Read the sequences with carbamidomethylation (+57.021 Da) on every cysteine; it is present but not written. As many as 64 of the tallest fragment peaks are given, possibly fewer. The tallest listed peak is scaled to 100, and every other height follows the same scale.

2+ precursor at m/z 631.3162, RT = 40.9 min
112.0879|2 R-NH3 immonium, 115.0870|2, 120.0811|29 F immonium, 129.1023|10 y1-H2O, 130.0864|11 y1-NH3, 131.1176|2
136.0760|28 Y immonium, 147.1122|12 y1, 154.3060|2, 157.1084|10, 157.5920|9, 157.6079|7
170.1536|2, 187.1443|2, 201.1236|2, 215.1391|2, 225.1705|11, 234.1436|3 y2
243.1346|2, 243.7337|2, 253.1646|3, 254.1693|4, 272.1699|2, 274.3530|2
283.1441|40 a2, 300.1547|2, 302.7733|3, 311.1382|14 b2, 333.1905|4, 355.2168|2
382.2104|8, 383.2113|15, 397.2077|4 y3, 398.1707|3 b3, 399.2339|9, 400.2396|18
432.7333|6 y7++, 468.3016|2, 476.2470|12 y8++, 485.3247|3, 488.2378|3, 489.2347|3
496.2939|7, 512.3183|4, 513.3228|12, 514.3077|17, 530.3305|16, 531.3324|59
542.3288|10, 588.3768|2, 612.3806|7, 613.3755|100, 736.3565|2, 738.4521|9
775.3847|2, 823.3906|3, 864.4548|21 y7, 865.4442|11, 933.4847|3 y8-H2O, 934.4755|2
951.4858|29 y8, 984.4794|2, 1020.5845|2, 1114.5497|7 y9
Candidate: FYSPVRDYSK
Probability correct: 0.99
PTMs: none; Cleavages seen: 6 of 9; From protein: GEO09626p1 (ND-MLRQ, Q8SYJ2); Protein positions: 64-73; Species: Drosophila melanogaster; Precursor neutral mass: 1260.618 Da

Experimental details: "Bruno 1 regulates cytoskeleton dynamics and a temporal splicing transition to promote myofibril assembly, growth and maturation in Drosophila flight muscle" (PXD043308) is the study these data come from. Sample species: Drosophila melanogaster. Recorded for this sample: material: flight muscle. Digestion: trypsin. The measurements used Q Exactive HF as the mass spectrometer and HCD for fragmentation.